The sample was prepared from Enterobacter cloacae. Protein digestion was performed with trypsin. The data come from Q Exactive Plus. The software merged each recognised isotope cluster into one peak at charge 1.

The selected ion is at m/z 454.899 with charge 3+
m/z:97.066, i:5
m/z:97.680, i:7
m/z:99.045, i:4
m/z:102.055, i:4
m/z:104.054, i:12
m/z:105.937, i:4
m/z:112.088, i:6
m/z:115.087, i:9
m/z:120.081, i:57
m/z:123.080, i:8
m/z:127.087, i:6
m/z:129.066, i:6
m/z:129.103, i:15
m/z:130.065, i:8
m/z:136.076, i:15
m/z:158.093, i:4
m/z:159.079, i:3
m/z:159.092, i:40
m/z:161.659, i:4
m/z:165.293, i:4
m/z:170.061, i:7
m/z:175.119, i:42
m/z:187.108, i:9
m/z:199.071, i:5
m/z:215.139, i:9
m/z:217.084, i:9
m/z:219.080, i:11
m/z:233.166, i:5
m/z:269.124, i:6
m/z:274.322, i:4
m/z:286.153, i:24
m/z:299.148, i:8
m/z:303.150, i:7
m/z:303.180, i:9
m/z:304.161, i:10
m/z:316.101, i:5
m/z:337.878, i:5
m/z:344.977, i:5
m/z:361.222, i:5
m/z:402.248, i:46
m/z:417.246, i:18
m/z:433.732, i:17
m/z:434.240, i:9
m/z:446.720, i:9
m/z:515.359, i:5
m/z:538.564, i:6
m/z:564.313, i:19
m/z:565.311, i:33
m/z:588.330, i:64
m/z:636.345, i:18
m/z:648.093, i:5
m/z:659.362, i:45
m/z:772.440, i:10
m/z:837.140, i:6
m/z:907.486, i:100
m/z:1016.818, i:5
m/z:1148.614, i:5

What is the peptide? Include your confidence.
VSMDSALAWVQR - secure, 99%

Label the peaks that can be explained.
588.330 [y4], 402.248 [y3], 659.362 [y5], 175.119 [y1], 159.092 [immonium W], 286.153 [y2-NH3], 104.054 [immonium M], 772.440 [y6], 187.108 [b2], 303.180 [y2], 112.088 [immonium R-NH3], 158.093 [y1-NH3]

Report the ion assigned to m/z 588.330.
m/z 588.330 is assigned as y4, that is, the last 4 residues (WVQR), charge 1+.

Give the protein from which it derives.
Endonuclease V (nfi, A0AAW6NLF3), residues 180 to 191.